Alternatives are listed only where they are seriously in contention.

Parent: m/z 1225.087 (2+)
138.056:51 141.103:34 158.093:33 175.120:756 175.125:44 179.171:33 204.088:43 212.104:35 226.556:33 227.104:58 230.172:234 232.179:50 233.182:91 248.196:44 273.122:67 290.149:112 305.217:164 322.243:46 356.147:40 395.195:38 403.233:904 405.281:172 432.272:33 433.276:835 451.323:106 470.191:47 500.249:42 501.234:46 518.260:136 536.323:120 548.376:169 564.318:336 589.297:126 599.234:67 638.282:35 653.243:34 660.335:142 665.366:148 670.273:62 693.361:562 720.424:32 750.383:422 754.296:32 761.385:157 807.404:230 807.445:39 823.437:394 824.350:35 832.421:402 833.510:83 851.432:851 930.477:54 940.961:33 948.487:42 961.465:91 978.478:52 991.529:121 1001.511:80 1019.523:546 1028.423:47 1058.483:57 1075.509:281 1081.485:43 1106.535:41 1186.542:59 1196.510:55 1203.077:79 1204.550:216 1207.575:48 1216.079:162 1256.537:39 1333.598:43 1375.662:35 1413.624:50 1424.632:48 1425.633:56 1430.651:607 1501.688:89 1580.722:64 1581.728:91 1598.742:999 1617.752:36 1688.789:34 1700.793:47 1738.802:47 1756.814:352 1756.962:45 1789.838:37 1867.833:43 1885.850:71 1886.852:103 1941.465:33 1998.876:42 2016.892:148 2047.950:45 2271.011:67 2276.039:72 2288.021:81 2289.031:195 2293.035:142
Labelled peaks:
175.120 → y1
290.149 → y2
403.233 → y3
518.260 → y4
589.297 → y5
660.335 → y6
761.385 → y7
832.421 → y8
961.465 → y9
1075.509 → y10
1204.550 → y11
1333.598 → y12
1430.651 → y13
1501.688 → y14
1598.742 → y15
1756.814 → y17
1885.850 → y18
2016.892 → y19
433.276 → b1
564.318 → b2
693.361 → b3
750.383 → b4
851.432 → b5
948.487 → b6
1019.523 → b7
1617.752 → b12
1688.789 → b13
1789.838 → b14
158.093 → y1-NH3
273.122 → y2-NH3
500.249 → y4-H2O
501.234 → y4-NH3
1058.483 → y10-NH3
1186.542 → y11-H2O
1413.624 → y13-NH3
1580.722 → y15-H2O
1581.728 → y15-NH3
1738.802 → y17-H2O
1867.833 → y18-H2O
1998.876 → y19-H2O
930.477 → b6-H2O
1001.511 → b7-H2O
405.281 → a1
536.323 → a2
665.366 → a3
823.437 → a5
991.529 → a7
1216.079 → parent-H2O²⁺
227.104 → internal PE
356.147 → internal PEE
395.195 → internal PAPE
470.191 → internal PEEN
599.234 → internal PEENE
638.282 → internal PAPEEN
670.273 → internal PEENEA
305.217 → cleaved tag
1886.852 → y18 iso1
First choice: [TMTpro]-QMEGTPAPEENEATAADIDR
Assignment confidence: secure
Close rivals: nothing close
Modifications: a TMTpro tag on the N-terminus | Intensity explained: 81% | Cleavages seen: 19 of 19 | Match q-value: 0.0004 | Precursor neutral mass: 2448.159 Da | Order taken from the database: none

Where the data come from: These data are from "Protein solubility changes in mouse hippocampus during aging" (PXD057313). The sample was taken from Mus musculus. Recorded for this sample: run type: fraction series; material: hippocampus; fraction: 7. Cleaved with trypsin. Spectra from Orbitrap Exploris 480, fragmentation method HCD.